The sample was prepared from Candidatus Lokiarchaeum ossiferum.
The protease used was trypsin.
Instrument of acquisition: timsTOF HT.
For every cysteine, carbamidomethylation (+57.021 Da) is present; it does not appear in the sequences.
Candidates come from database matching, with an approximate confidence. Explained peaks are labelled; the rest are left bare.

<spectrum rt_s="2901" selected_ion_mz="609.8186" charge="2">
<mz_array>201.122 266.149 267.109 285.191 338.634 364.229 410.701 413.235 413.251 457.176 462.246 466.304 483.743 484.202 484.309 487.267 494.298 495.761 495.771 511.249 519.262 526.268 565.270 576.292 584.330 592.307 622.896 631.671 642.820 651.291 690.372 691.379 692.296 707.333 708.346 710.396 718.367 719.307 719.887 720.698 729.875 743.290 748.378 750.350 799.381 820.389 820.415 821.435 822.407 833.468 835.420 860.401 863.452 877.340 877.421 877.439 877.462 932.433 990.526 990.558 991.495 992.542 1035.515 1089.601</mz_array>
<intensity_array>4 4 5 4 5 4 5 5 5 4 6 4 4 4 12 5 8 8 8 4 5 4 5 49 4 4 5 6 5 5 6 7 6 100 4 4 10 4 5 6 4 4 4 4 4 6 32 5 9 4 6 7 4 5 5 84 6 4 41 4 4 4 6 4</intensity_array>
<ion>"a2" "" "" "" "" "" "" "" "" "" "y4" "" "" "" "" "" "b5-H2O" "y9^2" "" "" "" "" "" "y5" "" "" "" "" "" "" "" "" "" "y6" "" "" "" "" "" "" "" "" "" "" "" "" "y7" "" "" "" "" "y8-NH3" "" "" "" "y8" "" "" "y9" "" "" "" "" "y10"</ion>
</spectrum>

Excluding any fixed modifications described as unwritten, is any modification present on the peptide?
No, there is none to report.

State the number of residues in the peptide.
A total of 11 residues.

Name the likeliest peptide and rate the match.
* EVLGIMNGVMR, 99%

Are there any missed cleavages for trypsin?
No missed cleavages.

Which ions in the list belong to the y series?
y4, y5, y6, y7, y8, y9 and y10.

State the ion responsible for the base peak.
The m/z 707.333 peak is y6, meaning the last 6 residues (MNGVMR), charge 1+.

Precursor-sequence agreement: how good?
-2.8 ppm, based on a calculated m/z of 609.8203.